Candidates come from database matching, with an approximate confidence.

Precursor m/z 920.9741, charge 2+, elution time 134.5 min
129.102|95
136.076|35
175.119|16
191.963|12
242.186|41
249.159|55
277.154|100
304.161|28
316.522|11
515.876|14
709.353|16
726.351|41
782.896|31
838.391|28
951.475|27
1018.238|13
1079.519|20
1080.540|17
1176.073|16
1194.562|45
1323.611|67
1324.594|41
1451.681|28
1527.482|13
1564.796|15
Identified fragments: y1 = 175.119, y2 = 304.161, y5 = 709.353, y6 = 838.391, y7 = 951.475, y8 = 1079.519, y9 = 1194.562, y10 = 1323.611, y11 = 1451.681, y11 2+ = 726.351, y12 = 1564.796, y12 2+ = 782.896, b2 = 277.154, a2 = 249.159, internal LK = 242.186, imm. Y = 136.076
Call: LYLKEDQLEYLEER
Confidence in the match: 0.99
Formula: C83H129N19O28; Monoisotopic mass: 1839.9254 Da; Matched intensity: 72%; Order not shown by the fragments: L1-Y2, Y10-E12

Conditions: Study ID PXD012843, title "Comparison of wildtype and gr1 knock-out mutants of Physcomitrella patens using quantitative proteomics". Source organism: Physcomitrium patens. Proteins were digested with trypsin. Setup: Q Exactive, HCD.